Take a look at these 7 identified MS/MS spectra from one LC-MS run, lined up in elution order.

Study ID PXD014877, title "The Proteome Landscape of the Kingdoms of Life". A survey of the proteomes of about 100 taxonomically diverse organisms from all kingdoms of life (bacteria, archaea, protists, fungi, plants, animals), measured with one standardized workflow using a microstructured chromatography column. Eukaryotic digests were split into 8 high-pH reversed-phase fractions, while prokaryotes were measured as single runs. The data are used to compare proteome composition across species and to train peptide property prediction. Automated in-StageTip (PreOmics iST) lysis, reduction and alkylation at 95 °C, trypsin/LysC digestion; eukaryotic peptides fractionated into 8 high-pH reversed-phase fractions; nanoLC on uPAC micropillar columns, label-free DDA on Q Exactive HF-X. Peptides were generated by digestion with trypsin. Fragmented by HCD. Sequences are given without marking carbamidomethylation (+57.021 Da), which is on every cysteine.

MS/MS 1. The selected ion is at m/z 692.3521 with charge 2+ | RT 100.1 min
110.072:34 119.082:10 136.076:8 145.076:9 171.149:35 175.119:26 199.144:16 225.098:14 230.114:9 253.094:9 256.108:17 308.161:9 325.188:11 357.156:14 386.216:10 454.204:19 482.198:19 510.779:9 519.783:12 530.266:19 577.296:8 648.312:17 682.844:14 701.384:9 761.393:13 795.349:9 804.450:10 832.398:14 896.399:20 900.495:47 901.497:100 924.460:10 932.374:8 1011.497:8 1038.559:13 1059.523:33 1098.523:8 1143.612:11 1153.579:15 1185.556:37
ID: VVSSSYLFDNPR [confident]
Theoretical neutral mass: 1382.6830 Da
Explained intensity: 26%
Backbone bonds with an ion: 8 of 11
Precursor neutral mass: 1382.690 Da
Order not shown by the fragments: F8-D9, N10-P11
Fragment annotation:
136.076 Y immonium
171.149 a2+
175.119 y1+
199.144 b2+
386.216 y3+
648.312 y5+
761.393 y6+
924.460 y7+
1011.497 y8+
1098.523 y9+
1185.556 y10+

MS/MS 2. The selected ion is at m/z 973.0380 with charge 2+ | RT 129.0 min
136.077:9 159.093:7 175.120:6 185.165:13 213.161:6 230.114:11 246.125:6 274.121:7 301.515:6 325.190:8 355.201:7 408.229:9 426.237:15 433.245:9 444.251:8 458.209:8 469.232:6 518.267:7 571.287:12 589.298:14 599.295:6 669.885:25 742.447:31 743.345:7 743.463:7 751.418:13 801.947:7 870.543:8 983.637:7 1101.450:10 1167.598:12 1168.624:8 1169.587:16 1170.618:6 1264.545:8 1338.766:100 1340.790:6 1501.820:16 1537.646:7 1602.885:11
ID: AASLTYPEELKPVLSQAK [fairly confident]
Theoretical neutral mass: 1944.0568 Da
Explained intensity: 65%
Backbone bonds with an ion: 8 of 17
Precursor neutral mass: 1944.061 Da
Order not shown by the fragments: A1-S3, P7-E9, P12-L14, S15-K18
Fragment annotation:
136.077 Y immonium
185.165 int VL-CO
213.161 int VL
230.114 b3+
325.190 b4-H2O+
426.237 b5-H2O+
433.245 y4+
444.251 b5+
469.232 int PEEL
589.298 b6-H2O+
669.885 y12++
742.447 y7+
751.418 y13++
801.947 y14++
870.543 y8+
983.637 y9+
1338.766 y12+
1501.820 y13+
1602.885 y14+

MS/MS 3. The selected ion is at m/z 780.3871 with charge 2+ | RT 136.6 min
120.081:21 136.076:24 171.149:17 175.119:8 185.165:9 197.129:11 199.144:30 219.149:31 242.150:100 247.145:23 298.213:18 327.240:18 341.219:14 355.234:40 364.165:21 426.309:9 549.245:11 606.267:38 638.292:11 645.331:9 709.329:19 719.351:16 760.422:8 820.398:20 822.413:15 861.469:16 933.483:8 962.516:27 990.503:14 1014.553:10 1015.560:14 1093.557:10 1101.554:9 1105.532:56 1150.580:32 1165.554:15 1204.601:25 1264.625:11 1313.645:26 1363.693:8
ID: VFYGMTTEETILR [fairly confident]
Theoretical neutral mass: 1558.7701 Da
Explained intensity: 28%
Backbone bonds with an ion: 7 of 12
Precursor neutral mass: 1558.760 Da
Order not shown by the fragments: V1-F2, E8-L12
Fragment annotation:
120.081 F immonium
136.076 Y immonium
175.119 y1+
219.149 a2+
247.145 b2+
760.422 y6+
861.469 y7+
962.516 y8+
1093.557 y9+
1150.580 y10+
1313.645 y11+

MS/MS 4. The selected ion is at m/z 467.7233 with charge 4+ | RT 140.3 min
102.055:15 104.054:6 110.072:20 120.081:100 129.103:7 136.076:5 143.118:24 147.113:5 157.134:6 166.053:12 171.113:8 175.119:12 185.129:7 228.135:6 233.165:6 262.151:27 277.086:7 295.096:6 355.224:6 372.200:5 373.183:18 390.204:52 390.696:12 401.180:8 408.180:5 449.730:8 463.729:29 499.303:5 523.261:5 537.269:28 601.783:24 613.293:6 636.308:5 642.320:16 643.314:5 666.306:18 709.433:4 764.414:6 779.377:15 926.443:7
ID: REDIQHFFEEFQSR [confident]
Theoretical neutral mass: 1866.8649 Da
Explained intensity: 65%
Backbone bonds with an ion: 9 of 13
Precursor neutral mass: 1866.864 Da
Order not shown by the fragments: R1-D3, I4-Q5, F8-E9
Fragment annotation:
102.055 E immonium
110.072 H immonium
120.081 F immonium
175.119 y1+
262.151 y2+
372.200 y3-H2O+
373.183 a3+
390.204 y3+
401.180 b3+
463.729 b7++
601.783 b9++
642.320 b5+
666.306 b10++
779.377 b6+
926.443 b7+

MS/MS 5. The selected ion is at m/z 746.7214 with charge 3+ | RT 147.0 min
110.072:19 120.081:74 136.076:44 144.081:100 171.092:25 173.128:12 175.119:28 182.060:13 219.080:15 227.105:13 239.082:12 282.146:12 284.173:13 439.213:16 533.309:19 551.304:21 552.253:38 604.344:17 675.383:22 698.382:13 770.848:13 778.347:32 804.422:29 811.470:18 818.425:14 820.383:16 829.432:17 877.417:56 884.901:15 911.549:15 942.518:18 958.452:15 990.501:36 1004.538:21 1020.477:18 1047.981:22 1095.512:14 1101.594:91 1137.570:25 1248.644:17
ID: HASQGAPEVIFPSLEAAGTTVR [confident]
Theoretical neutral mass: 2237.1440 Da
Explained intensity: 54%
Backbone bonds with an ion: 11 of 21
Precursor neutral mass: 2237.142 Da
Order not shown by the fragments: H1-A6, P7-E8, S13-L14, G18-V21
Fragment annotation:
110.072 H immonium
120.081 F immonium
175.119 y1+
227.105 int PE
439.213 b9++
533.309 y5+
551.304 y11++
552.253 b6+
604.344 y6+
675.383 y7+
778.347 b8+
804.422 y8+
877.417 b9+
990.501 b10+
1004.538 y10+
1101.594 y11+
1137.570 b11+

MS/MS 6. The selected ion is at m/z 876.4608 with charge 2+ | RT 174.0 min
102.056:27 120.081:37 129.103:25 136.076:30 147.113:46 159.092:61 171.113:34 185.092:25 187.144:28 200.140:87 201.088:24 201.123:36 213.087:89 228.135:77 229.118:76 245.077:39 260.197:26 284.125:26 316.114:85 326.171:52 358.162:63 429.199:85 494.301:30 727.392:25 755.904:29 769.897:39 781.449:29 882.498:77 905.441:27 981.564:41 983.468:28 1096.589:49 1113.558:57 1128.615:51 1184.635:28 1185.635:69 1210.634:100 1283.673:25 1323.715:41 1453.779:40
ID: IDEALNDVTSSLSFLK [confident]
Theoretical neutral mass: 1750.8989 Da
Explained intensity: 47%
Backbone bonds with an ion: 11 of 15
Precursor neutral mass: 1750.907 Da
Order not shown by the fragments: I1-D2, S10-L12, S13-F14
Fragment annotation:
102.056 E immonium
120.081 F immonium
129.103 y1-H2O+
147.113 y1+
201.123 a2+
229.118 b2+
260.197 y2+
316.114 int DEA
358.162 b3+
429.199 b4+
494.301 y4+
781.449 y7+
882.498 y8+
981.564 y9+
1096.589 y10+
1210.634 y11+
1323.715 y12+

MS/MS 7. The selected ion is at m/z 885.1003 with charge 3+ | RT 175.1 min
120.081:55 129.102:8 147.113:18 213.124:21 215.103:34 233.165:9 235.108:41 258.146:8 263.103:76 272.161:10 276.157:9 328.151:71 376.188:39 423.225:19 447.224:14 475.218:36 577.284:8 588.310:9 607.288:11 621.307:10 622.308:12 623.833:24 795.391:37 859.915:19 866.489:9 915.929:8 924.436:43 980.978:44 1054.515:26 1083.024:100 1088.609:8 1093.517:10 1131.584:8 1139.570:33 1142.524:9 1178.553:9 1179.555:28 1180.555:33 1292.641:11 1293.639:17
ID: DFLLGFLEEPMDTEAELQFRPR [fairly confident]
Theoretical neutral mass: 2652.2894 Da
Explained intensity: 56%
Backbone bonds with an ion: 9 of 21
Precursor neutral mass: 2652.279 Da
Order not shown by the fragments: D1-F2, P10-D12, T13-R22
Fragment annotation:
120.081 F immonium
235.108 a2+
263.103 b2+
376.188 b3+
447.224 int GFLE
623.833 y10++
795.391 y13++
859.915 y14++
915.929 y15-NH3++
924.436 y15++
980.978 y16++
1054.515 y17++
1083.024 y18++
1139.570 y19++